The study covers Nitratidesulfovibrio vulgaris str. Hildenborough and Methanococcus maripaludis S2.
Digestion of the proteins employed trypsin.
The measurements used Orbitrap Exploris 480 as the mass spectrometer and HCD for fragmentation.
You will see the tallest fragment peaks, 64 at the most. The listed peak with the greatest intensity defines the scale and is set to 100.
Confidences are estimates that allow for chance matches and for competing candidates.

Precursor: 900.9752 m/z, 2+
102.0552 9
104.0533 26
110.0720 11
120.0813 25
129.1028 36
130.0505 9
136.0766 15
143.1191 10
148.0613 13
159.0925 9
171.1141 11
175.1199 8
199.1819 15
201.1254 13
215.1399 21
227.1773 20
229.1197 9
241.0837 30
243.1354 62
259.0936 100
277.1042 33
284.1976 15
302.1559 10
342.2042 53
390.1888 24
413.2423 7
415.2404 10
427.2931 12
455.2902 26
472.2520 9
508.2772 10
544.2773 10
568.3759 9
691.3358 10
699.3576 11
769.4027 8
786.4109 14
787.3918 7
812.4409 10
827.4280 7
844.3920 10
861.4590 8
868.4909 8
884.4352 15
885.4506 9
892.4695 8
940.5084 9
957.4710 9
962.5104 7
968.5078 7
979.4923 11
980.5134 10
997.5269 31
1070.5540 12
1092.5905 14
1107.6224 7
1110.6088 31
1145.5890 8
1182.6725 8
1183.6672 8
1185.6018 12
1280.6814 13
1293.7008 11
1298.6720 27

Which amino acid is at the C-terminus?
E (glutamate).

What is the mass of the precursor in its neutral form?
With 1.00728 as the proton mass, (m/z − 1.00728) × 2 = 1799.936 Da.

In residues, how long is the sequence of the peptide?
Residues: 16.

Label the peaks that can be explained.
148.0613: y1
277.1042: y2
390.1888: y3
691.3358: y6
227.1773: b2
342.2042: b3
455.2902: b4
568.3759: b5
812.4409: b7
940.5084: b8
997.5269: b9
1110.6088: b10
1298.6720: b12
130.0505: y1-H2O
259.0936: y2-H2O
786.4109: y7-H2O
1092.5905: b10-H2O
199.1819: a2
427.2931: a4
143.1191: internal GL-CO
171.1141: internal GL
201.1254: internal LD-CO
215.1399: internal LE-CO
229.1197: internal LD
243.1354: internal LE
284.1976: internal GLL
302.1559: internal GLM
413.2423: internal GLLE
415.2404: internal LMGL
102.0552: Imm-E
104.0533: Imm-M

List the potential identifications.
1) LLDILDEQGLMGLLEE, almost certain

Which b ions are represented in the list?
b2, b3, b4, b5, b7, b8, b9, b10 and b12.

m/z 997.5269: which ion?
Assignment for m/z 997.5269: b9, i.e. the first 9 residues (LLDILDEQG), charge 1+.

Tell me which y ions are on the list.
y1, y2, y3 and y6.

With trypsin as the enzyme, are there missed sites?
No missed cleavages.